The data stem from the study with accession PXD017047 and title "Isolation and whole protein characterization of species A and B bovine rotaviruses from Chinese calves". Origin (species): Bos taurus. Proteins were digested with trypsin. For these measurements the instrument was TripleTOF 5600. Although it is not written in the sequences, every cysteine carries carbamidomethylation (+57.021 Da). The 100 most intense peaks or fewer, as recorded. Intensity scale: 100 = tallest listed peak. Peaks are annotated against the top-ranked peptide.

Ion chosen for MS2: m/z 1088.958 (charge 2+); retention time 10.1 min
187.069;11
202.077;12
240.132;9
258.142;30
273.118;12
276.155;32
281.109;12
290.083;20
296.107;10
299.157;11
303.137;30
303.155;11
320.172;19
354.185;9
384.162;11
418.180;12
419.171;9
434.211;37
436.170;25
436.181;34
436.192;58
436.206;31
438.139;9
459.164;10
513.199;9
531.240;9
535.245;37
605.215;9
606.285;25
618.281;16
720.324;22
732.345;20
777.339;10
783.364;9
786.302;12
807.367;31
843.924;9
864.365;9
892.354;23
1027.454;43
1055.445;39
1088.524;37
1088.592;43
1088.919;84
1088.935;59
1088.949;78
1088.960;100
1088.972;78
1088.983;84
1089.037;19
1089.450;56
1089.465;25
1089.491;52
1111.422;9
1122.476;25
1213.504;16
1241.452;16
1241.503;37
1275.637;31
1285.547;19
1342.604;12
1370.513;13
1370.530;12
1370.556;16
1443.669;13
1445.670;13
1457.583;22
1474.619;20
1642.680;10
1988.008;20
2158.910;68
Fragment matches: 276.16 [y2]; 436.18 [y3]; 535.25 [y4]; 606.29 [y5]; 720.32 [y6]; 807.37 [y7]; 1122.48 [y10]; 1285.55 [y11]; 320.17 [b2]; 434.21 [b3]; 732.35 [b6]; 1055.45 [b8]; 1241.50 [b10]; 1370.56 [b11]; 1457.58 [b12]; 786.30 [b13++]; 1642.68 [b14]; 258.14 [y2-H2O]; 418.18 [y3-H2O]; 1213.50 [a10]; 1088.96 [precursor++]; 273.12 [internal-SNA]; 290.08 [internal-CE]; 459.16 [internal-PSNC]
First choice: YRNPSNCYGEESNAVCEK
Est. probability: 99%
Lower-ranked matches: none found
Mods: only the fixed ones
Formula: C88H133N27O34S2
Calculated monoisotopic mass: 2175.8950 Da
Backbone bonds with an ion: 12 of 17
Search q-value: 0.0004
Taxon: Bos taurus
Order not shown by the fragments: Y1-R2, P4-N6, G9-E10, E17-K18